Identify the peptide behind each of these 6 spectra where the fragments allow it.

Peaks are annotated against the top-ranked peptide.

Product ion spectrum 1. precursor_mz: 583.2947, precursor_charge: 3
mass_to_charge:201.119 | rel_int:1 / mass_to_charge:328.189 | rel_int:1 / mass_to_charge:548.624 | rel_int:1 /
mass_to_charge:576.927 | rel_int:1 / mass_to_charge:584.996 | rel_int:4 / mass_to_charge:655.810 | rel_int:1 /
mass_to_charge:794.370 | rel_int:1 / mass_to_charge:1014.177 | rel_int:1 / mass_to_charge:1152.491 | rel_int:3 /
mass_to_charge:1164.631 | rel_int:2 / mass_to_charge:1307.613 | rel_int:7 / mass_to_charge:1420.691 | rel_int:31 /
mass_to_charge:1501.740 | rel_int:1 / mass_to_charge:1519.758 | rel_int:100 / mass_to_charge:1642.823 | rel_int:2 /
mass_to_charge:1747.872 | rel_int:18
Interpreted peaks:
y6	794.37
y10	1307.61
y11	1420.69
y12	1519.76
b3	328.19
y12-H2O	1501.74
precursor	1747.87
Candidate peptides:
* DIVLRPEMSK[+58.0055]NMEK 35%
* something else 65%

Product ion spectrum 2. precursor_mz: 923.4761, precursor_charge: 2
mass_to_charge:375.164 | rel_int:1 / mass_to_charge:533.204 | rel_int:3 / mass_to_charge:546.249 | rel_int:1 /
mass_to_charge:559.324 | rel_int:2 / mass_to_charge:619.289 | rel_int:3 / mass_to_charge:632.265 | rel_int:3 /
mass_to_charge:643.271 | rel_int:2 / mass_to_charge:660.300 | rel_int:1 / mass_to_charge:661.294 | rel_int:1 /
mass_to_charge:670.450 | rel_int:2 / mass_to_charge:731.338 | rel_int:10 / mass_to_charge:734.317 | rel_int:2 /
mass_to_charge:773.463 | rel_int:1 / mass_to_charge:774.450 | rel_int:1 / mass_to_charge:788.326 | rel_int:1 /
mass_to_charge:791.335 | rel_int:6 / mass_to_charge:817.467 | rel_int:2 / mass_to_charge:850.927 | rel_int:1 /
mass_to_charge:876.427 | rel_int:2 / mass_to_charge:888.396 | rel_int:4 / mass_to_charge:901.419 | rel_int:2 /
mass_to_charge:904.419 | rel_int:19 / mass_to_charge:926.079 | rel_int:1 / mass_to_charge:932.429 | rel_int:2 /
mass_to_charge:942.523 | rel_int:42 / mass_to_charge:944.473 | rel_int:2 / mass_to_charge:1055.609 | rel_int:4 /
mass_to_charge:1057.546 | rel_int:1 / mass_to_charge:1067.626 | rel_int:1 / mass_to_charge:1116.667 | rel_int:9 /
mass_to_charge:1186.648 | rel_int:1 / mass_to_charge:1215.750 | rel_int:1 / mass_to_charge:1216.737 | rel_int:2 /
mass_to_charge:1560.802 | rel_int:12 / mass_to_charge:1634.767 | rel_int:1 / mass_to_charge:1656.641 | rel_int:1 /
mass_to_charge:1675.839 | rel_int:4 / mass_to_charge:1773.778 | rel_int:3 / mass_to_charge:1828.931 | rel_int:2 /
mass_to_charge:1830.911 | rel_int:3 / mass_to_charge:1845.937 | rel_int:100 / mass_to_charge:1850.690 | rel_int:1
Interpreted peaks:
y9	942.52
y10	1055.61
y11	1186.65
y14	1560.80
y15	1675.84
b5	546.25
b6	660.30
b7	791.34
b8	904.42
b6-NH3	643.27
a8	876.43
precursor	1845.94
internal PYN	375.16
internal PYNML	619.29
Candidate peptides:
* GLDPYNMLPPKAASGTK[+86.0368] 25%
* GLDPYNMLPPK[+86.0368]AASGTK 15%
* something else 60%

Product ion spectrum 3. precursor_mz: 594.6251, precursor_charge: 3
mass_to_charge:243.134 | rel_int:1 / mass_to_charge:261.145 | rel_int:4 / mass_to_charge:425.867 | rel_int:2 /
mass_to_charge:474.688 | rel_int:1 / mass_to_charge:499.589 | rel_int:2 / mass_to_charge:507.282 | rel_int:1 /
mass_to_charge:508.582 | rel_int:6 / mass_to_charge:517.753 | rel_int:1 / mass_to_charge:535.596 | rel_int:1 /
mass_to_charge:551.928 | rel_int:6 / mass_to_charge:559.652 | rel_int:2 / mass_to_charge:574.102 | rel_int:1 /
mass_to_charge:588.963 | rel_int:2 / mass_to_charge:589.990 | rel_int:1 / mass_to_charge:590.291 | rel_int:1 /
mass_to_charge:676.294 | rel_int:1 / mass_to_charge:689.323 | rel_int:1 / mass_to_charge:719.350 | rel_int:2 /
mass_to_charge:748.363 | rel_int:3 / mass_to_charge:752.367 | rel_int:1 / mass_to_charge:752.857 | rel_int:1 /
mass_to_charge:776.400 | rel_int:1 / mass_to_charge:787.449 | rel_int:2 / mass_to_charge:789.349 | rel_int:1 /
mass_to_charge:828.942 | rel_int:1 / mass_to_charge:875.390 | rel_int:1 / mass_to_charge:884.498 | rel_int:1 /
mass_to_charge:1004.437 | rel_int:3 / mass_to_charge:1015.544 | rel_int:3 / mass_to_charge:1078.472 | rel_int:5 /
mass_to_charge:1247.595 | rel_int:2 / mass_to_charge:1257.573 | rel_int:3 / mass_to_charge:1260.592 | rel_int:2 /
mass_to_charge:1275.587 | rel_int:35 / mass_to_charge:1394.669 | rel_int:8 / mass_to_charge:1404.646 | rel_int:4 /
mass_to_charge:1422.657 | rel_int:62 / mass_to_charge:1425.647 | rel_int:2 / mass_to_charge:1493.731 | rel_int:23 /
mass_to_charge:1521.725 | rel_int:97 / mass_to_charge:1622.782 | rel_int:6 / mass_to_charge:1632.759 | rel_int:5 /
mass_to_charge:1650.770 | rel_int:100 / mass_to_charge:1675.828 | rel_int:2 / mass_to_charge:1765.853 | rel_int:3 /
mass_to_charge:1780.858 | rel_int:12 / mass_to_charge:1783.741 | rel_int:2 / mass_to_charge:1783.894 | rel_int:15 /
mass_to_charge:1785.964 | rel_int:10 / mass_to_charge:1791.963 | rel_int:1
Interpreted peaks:
y2	261.15
y4	507.28
b7	875.39
b8	1004.44
b10	1275.59
b11	1422.66
b12	1521.73
b13	1650.77
y2-H2O	243.13
b10-H2O	1257.57
b11-H2O	1404.65
b12-H2O++	752.37
b12-NH3++	752.86
b13-H2O	1632.76
a10	1247.60
a11	1394.67
a12	1493.73
a13	1622.78
Candidate peptides:
* AC[+57.0215]HQLHQEGK[+86.0368]FVEL 40%
* something else 60%

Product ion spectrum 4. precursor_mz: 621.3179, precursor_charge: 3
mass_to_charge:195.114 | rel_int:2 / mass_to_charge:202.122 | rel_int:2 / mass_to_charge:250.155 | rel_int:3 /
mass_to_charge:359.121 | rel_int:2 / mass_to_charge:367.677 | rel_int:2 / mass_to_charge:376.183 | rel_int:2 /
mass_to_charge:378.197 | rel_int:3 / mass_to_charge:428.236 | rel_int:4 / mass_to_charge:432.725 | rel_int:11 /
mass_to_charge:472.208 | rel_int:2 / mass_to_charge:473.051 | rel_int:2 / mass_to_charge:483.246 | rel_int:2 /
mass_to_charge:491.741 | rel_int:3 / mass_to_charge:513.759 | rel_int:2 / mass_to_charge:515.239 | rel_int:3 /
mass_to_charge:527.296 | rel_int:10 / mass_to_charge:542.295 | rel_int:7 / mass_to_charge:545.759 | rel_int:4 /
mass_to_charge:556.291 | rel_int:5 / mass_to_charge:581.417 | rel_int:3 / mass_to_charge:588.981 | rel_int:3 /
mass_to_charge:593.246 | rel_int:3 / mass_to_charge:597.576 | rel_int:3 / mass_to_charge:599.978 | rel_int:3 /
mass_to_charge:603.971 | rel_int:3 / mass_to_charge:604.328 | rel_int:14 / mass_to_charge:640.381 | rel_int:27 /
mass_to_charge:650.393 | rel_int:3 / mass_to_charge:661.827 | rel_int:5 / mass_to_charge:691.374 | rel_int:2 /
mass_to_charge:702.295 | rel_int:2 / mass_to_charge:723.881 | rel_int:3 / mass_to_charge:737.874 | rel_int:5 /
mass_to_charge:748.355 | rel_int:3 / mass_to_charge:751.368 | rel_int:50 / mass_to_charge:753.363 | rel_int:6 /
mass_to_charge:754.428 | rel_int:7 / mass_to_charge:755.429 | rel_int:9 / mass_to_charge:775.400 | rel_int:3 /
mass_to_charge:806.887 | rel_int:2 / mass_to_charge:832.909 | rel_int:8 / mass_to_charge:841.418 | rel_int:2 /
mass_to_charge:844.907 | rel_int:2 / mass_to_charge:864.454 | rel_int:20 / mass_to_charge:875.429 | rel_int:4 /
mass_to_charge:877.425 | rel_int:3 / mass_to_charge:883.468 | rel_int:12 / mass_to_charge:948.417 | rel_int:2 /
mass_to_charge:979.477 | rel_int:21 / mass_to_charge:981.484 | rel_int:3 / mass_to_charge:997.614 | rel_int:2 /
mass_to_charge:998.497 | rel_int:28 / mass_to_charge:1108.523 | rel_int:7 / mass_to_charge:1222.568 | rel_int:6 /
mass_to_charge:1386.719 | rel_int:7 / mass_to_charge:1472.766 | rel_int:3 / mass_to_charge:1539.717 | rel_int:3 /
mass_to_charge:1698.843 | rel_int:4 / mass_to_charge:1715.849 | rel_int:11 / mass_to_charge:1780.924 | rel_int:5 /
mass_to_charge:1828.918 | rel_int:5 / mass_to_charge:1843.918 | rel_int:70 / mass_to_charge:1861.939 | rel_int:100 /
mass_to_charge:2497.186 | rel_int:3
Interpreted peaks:
y4	604.33
y5	751.37
y5++	376.18
y6	864.45
y6++	432.73
y7	979.48
y8	1108.52
y9	1222.57
b4	527.30
b5	640.38
b6	754.43
b7	883.47
b8	998.50
b9++	556.29
b11	1472.77
b13	1715.85
y5-NH3++	367.68
y8-H2O++	545.76
b8-NH3	981.48
precursor	1861.94
internal NED	359.12
internal LNED	472.21
Candidate peptides:
* IHYLLNEDIM[+15.9949]K[+86.0368]NEK 90%
Molecular formula: C82H132N20O27S | Calculated monoisotopic mass: 1860.9292 Da | Precursor mass error: +1.5 ppm | Cleavages seen: 9 of 13 | Protein: Pregnancy zone protein (Pzp, Q61838) | Location: 477-490

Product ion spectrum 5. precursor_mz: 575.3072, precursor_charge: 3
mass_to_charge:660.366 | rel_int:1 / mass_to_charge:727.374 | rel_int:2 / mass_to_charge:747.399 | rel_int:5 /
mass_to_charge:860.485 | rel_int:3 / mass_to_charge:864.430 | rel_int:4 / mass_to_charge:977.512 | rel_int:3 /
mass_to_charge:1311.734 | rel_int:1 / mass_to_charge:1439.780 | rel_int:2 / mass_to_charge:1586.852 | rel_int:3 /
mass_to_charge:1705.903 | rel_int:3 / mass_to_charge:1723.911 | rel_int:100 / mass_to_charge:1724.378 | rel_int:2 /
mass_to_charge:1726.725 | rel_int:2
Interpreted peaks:
y6	660.37
y7	747.40
y8	860.49
y12	1439.78
y13	1586.85
b5	727.37
b6	864.43
b7	977.51
precursor	1723.91
Candidate peptides:
* HFELK[+72.0211]HLSSGDLLR 40%
* something else 60%

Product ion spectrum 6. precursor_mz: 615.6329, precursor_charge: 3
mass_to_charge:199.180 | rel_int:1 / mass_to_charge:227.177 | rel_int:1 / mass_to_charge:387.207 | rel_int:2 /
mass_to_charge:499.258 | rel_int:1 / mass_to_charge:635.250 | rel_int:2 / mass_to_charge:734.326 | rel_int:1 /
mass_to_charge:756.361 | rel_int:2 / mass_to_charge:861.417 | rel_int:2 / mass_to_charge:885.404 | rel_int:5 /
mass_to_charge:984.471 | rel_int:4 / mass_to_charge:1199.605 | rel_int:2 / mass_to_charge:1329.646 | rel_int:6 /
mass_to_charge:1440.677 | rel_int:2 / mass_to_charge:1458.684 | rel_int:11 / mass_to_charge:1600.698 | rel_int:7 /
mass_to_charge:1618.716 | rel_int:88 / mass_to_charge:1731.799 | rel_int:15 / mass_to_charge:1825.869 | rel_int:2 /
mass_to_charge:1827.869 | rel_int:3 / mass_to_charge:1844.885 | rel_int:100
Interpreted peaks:
y4	499.26
y6	756.36
y7	885.40
y8	984.47
y10	1329.65
y11	1458.68
y12	1618.72
y13	1731.80
b2	227.18
b3	387.21
b6	861.42
y11-H2O	1440.68
y12-H2O	1600.70
a2	199.18
precursor	1844.89
internal C[+57.0215]EMK[+86.0368]	635.25
Candidate peptides:
* LIC[+57.0215]EMK[+86.0368]VEEQHTNK 90%
Molecular formula: C77H129N21O27S2 | Calculated monoisotopic mass: 1843.8808 Da | Precursor mass error: -2.1 ppm | Cleavages seen: 8 of 13 | Protein: Acyl-coenzyme A thioesterase 13 (Acot13, Q9CQR4) | Location: 38-51

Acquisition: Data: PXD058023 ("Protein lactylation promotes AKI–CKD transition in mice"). Sample source (organism): Mus musculus. Digest: trypsin. Acquired on timsTOF Pro. Fragments with a clear isotope pattern were recalculated as singly charged ions.